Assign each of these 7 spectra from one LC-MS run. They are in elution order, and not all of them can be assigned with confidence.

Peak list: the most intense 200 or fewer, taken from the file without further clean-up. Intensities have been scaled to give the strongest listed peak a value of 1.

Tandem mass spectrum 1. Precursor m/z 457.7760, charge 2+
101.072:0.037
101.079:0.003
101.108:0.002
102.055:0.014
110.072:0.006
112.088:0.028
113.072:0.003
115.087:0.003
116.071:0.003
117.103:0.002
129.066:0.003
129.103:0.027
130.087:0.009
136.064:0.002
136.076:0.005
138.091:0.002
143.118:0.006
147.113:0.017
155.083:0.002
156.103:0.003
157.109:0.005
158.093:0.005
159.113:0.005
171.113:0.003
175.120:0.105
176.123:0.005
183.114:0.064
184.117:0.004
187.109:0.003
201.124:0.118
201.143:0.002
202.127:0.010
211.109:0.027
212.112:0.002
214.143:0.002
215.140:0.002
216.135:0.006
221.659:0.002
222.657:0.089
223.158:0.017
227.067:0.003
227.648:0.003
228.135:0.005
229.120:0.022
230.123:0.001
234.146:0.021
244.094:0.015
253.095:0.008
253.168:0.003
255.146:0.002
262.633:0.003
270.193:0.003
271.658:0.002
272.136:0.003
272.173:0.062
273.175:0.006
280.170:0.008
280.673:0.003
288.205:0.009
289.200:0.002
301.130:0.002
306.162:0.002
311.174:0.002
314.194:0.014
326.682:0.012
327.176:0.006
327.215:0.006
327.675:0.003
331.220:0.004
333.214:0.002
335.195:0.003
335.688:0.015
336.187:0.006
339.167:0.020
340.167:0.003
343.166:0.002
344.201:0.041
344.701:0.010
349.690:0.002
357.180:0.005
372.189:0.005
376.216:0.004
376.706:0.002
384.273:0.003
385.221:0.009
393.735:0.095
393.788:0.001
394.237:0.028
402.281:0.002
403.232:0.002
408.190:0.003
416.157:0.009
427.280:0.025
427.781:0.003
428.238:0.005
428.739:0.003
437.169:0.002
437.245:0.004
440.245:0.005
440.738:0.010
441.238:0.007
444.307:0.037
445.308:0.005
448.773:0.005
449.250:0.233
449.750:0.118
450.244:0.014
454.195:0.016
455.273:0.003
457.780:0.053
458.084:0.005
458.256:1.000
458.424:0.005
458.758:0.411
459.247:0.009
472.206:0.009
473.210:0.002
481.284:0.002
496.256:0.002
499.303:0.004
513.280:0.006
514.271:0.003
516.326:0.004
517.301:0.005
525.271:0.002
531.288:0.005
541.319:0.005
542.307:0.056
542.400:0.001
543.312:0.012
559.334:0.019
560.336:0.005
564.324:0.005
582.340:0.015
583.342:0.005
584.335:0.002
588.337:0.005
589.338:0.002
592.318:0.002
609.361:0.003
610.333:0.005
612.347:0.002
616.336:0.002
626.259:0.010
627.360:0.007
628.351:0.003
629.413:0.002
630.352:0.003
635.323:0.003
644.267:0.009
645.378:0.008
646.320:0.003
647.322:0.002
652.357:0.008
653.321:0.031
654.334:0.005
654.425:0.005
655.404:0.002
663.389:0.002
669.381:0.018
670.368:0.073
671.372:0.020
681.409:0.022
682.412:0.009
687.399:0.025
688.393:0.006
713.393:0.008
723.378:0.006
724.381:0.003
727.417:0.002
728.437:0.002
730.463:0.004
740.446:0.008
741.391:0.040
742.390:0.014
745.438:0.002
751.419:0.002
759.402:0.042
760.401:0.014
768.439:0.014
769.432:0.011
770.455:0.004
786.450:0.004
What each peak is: 147.113 is y1; 234.146 is y2; 333.214 is y3; 588.337 is y6; 171.113 is b2; 327.215 is b3; 582.340 is b6; 681.409 is b7; 768.439 is b8; 129.103 is y1-18; 130.087 is y1-17; 216.135 is y2-18; 727.417 is y7-17; 564.324 is b6-18; 751.419 is b8-17; 143.118 is a2; 740.446 is a8; 448.773 is prec-18^2; 101.108 is imm(K); 112.088 is imm(R-17); 583.342 is b6 iso1; 589.338 is y6 iso1; 682.412 is b7 iso1
Peptide call: GIRPGTVSK
Posterior probability: 0.60
Other contenders: something else [0.40]

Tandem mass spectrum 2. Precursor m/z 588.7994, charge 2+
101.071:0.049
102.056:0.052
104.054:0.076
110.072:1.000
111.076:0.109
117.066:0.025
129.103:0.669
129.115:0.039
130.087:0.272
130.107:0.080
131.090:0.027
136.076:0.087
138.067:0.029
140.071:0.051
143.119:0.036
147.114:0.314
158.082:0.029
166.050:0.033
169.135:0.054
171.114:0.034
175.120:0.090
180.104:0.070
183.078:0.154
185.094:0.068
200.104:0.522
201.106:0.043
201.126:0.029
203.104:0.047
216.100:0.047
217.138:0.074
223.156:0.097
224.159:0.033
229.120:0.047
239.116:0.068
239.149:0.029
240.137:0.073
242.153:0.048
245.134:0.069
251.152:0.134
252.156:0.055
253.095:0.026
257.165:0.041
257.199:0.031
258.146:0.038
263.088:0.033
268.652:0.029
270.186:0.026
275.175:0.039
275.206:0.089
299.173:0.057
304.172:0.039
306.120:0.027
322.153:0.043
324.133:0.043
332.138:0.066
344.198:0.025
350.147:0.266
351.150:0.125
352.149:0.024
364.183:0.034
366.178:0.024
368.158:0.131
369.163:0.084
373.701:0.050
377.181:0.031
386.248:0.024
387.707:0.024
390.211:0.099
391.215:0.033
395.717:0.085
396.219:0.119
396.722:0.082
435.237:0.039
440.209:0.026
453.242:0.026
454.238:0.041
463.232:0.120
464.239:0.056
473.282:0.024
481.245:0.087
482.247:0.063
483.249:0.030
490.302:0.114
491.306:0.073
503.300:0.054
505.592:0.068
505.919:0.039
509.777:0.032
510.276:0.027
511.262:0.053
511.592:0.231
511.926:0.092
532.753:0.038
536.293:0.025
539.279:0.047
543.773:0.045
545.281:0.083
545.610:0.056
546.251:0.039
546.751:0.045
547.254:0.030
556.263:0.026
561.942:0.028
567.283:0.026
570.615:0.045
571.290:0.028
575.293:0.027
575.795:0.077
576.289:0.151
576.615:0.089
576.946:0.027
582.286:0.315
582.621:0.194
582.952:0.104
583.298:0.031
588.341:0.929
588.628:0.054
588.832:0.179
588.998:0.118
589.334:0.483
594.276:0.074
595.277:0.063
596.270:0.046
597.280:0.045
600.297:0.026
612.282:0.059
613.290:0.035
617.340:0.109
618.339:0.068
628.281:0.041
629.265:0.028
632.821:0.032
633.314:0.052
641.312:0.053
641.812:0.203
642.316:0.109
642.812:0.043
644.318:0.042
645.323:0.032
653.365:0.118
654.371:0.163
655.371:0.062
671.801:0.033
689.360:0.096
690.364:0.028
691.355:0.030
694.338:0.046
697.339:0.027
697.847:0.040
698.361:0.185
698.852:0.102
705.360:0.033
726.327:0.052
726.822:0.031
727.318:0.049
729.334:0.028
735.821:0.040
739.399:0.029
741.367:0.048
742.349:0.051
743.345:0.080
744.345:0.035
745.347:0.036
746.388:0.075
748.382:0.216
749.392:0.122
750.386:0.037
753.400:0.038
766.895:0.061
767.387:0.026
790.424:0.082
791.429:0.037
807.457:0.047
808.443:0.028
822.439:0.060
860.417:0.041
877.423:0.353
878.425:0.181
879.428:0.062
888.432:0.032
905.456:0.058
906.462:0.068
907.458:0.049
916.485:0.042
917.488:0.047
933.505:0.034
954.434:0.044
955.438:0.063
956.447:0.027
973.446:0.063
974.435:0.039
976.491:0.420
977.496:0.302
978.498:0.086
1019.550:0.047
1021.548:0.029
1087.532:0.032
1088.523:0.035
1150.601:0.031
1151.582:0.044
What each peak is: 175.120 is y1; 390.211 is y4; 503.300 is y5; 617.340 is y6; 748.382 is y7; 877.423 is y8; 976.491 is y9; 200.104 is b2; 299.173 is b3; 366.178 is y7-17^2; 1087.532 is y10-17; 543.773 is y10-18^2; 183.078 is b2-17; 101.071 is imm(Q); 102.056 is imm(E); 104.054 is imm(M); 129.115 is imm(R); 201.106 is b2 iso1; 391.215 is y4 iso1; 618.339 is y6 iso1; 749.392 is y7 iso1; 878.425 is y8 iso1; 879.428 is y8 iso2; 977.496 is y9 iso1; 978.498 is y9 iso2
Peptide call: AQVEMNLGSAR with an M+1 precursor
Posterior probability: 0.99
Other contenders: -

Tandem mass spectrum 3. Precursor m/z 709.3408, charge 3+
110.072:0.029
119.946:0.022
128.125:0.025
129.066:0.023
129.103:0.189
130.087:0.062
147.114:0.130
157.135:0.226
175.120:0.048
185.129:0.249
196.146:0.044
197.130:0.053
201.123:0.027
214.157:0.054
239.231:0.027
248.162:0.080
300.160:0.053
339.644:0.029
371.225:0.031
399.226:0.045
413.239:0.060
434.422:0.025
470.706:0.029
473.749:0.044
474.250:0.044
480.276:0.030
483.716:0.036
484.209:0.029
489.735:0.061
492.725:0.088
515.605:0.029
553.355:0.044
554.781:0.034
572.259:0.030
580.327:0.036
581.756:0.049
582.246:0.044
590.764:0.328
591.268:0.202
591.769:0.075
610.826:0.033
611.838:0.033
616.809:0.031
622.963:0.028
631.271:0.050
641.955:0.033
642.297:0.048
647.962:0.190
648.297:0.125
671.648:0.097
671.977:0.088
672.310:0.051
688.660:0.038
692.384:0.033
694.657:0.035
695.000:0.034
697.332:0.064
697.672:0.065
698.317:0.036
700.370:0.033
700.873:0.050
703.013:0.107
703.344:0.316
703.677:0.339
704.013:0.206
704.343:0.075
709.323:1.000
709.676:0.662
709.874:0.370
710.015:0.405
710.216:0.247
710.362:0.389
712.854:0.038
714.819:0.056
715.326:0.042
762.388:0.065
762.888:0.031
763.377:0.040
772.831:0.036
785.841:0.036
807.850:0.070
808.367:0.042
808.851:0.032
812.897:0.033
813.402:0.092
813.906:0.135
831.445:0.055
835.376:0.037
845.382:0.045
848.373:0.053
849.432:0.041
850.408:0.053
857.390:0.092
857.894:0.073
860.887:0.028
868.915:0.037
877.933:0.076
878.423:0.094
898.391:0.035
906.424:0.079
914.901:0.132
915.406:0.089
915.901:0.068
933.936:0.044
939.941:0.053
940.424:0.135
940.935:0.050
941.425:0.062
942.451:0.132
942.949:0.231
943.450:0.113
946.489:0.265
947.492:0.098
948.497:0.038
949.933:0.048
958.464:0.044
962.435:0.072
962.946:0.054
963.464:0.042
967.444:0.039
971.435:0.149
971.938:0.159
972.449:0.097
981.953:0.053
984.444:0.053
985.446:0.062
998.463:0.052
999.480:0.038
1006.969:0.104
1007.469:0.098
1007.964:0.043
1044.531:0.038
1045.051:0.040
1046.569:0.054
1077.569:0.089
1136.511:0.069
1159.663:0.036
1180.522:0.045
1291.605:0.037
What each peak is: 147.114 is y1; 248.162 is y2; 849.432 is y9; 946.489 is y10; 473.749 is y10^2; 714.819 is y14^2; 807.850 is y16^2; 857.390 is y17^2; 914.901 is y18^2; 971.435 is y19^2; 647.962 is y19^3; 1006.969 is y20^2; 671.648 is y20^3; 185.129 is b2; 413.239 is b4; 1180.522 is b11; 590.764 is b11^2; 939.941 is b19^2; 129.103 is y1-18; 130.087 is y1-17; 474.250 is y5-17; 848.373 is y17-18^2; 962.435 is y19-18^2; 998.463 is y20-17^2; 581.756 is b11-18^2; 582.246 is b11-17^2; 981.953 is b20-17^2; 157.135 is a2; 703.344 is prec-18^3; 300.160 is int. ALD; 399.226 is int. ALDV; 591.268 is b11^2 iso1; 591.769 is b11^2 iso2; 648.297 is y19^3 iso1; 671.977 is y20^3 iso1; 672.310 is y20^3 iso2; 703.677 is prec-18^3 iso1; 704.013 is prec-18^3 iso2; 704.343 is prec-18^3 iso3; 715.326 is y14^2 iso1; 857.894 is y17^2 iso1; 915.406 is y18^2 iso1; 915.901 is y18^2 iso2; 947.492 is y10 iso1; 948.497 is y10 iso2; 971.938 is y19^2 iso1; 1007.469 is y20^2 iso1; 1007.964 is y20^2 iso2
Peptide call: LALDVADNKSDPGEATTAATK with a calcium ion in place of two protons (+37.947 Da); the site is not settled
Posterior probability: 0.90
Other contenders: -

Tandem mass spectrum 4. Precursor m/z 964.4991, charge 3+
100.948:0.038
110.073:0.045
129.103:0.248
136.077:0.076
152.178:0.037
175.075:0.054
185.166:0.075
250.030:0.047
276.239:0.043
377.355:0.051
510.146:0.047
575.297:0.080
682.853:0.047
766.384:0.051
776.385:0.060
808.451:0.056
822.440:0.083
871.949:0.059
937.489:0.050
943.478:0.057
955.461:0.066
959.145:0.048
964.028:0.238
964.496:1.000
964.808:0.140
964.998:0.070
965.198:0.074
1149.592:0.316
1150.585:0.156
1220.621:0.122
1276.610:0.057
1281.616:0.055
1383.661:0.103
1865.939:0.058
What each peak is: 808.451 is y7; 937.489 is y8; 1149.592 is y10; 575.297 is y10^2; 1220.621 is y11; 1383.661 is y12; 129.103 is y1-18; 943.478 is y16-17^2; 185.166 is a2; 136.077 is imm(Y); 1150.585 is y10 iso1
Peptide call: VLKLDSSNMKEVYYAPDEFLTTAQK with an M+1 precursor
Posterior probability: 0.55
Other contenders: VLKLDSSN[Deamidated]MKEVYYAPDEFLTTAQK [0.05]; something else [0.40]

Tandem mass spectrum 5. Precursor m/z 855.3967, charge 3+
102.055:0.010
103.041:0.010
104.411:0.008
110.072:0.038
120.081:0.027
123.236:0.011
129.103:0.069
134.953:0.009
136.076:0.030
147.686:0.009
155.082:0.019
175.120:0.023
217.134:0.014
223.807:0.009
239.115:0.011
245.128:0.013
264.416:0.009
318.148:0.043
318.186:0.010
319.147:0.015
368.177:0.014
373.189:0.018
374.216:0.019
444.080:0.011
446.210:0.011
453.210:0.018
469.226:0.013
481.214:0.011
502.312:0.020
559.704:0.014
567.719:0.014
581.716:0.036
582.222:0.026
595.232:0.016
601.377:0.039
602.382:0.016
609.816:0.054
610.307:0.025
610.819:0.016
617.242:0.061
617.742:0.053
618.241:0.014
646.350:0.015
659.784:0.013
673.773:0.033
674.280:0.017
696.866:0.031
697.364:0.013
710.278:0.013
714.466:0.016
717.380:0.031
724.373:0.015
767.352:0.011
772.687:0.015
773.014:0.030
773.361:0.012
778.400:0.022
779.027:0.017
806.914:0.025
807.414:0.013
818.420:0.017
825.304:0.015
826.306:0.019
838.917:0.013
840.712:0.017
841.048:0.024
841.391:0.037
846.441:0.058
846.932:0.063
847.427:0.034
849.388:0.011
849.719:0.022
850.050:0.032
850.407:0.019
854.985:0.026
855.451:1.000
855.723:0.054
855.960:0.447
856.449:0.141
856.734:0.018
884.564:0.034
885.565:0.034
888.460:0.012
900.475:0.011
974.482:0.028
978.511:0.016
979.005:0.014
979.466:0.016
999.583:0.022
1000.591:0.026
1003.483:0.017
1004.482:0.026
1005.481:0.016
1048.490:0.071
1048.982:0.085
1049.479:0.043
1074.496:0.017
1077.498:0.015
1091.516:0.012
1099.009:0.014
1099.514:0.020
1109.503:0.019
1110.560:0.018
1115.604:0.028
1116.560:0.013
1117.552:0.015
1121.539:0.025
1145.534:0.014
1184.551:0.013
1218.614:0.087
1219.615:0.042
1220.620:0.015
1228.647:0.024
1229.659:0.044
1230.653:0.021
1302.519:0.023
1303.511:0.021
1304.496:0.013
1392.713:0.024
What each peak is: 175.120 is y1; 646.350 is y6; 717.380 is y7; 846.441 is y8; 974.482 is y9; 1121.539 is y10; 1218.614 is y11; 609.816 is y11^2; 1048.490 is y18^2; 1099.009 is y19^2; 368.177 is b3; 469.226 is b4; 581.716 is b9^2; 617.242 is b10^2; 673.773 is b11^2; 849.388 is prec-18^3; 849.719 is prec-17^3; 373.189 is int. PFQ; 102.055 is imm(E); 110.072 is imm(H); 120.081 is imm(F); 582.222 is b9^2 iso1; 617.742 is b10^2 iso1; 618.241 is b10^2 iso2; 674.280 is b11^2 iso1; 850.050 is prec-17^3 iso1; 1099.514 is y19^2 iso1; 1219.615 is y11 iso1; 1220.620 is y11 iso2
Peptide call: MVHTPWNEEAIPFQEAAEIGTR and a calcium ion in place of two protons (+37.947 Da), position not fixed by the fragments
Posterior probability: 0.90
Other contenders: -

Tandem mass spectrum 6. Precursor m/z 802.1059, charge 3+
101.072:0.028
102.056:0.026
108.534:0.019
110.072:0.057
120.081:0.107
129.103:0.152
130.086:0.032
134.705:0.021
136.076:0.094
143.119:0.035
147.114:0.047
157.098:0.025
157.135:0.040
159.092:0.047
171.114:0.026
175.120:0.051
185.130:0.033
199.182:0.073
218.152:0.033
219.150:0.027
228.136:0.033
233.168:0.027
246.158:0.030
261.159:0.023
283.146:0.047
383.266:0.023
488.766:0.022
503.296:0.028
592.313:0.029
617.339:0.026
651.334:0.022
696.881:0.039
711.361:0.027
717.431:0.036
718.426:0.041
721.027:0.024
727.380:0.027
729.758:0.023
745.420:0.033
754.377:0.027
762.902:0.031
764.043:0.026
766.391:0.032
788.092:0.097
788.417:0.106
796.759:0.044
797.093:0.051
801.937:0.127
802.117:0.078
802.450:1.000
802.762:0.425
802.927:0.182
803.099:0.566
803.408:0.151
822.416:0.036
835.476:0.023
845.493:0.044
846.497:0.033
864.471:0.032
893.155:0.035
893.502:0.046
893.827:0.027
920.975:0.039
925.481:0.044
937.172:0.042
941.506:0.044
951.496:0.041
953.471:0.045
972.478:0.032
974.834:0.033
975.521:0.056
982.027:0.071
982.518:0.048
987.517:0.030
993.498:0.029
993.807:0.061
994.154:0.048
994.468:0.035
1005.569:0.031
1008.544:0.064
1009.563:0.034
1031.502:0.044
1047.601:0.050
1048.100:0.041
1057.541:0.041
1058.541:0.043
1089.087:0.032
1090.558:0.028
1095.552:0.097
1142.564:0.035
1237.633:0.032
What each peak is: 175.120 is y1; 503.296 is y4; 717.431 is y6; 845.493 is y7; 1008.544 is y8; 925.481 is y15^2; 982.027 is y16^2; 1089.087 is y18^2; 157.098 is b2; 228.136 is b3; 941.506 is b9; 951.496 is b17^2; 993.498 is b18-17^2; 129.103 is a2; 101.072 is imm(Q); 136.076 is imm(Y); 159.092 is imm(W); 846.497 is y7 iso1
Peptide call: VGATIIDRN[Deamidated]PTAWYQTLTLNR
Posterior probability: 0.85
Other contenders: something else [0.15]

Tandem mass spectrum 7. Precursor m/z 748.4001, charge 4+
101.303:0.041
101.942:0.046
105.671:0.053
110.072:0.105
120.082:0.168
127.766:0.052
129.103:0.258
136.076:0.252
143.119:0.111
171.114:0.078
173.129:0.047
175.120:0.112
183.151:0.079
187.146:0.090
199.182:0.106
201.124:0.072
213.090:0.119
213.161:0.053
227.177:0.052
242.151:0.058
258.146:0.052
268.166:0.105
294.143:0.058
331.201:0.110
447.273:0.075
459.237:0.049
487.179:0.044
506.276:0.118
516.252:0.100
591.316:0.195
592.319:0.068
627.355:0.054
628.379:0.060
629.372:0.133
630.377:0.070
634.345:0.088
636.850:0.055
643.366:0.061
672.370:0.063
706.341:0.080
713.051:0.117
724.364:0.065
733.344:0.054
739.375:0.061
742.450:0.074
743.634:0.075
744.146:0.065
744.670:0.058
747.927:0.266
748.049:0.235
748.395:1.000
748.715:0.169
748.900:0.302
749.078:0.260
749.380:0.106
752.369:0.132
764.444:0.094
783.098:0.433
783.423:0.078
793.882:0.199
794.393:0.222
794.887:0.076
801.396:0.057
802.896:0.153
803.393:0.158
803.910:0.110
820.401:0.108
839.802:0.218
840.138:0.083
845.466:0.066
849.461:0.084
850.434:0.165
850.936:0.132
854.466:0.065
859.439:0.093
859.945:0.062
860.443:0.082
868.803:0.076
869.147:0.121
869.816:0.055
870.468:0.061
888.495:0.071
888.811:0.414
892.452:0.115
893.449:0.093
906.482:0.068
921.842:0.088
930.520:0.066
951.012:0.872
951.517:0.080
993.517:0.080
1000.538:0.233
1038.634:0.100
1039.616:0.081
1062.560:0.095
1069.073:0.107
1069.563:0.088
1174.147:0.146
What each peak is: 331.201 is y3; 591.316 is y5; 706.341 is y6; 892.452 is y8; 1062.560 is y10; 636.850 is y12^2; 752.369 is b13^2; 802.896 is b14^2; 859.439 is b15^2; 129.103 is y1-18; 793.882 is b14-18^2; 794.393 is b14-17^2; 850.434 is b15-18^2; 743.634 is prec-18^4; 258.146 is int. GLS; 268.166 is int. PLG; 110.072 is imm(H); 120.082 is imm(F); 136.076 is imm(Y); 592.319 is y5 iso1; 803.393 is b14^2 iso1; 850.936 is b15-18^2 iso1; 859.945 is b15^2 iso1; 860.443 is b15^2 iso2; 893.449 is y8 iso1
Peptide call: ALESHYARFEELGTIPLGLSVDPYPSK with an M+1 precursor
Posterior probability: 0.90
Other contenders: -

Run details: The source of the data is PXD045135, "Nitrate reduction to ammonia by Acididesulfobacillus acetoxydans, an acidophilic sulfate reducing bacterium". Sample source (organism): Acididesulfobacillus acetoxydans. The sample: strain: DSM 29876; material: cells; medium: anoxic basal medium with glycerol and yeast extract; time: mid-exponential phase; treatment: nitrate as electron acceptor (20 mM nitrate). Proteins were subjected to digestion with trypsin. The spectra come from Orbitrap Exploris 480, and fragmentation was by HCD.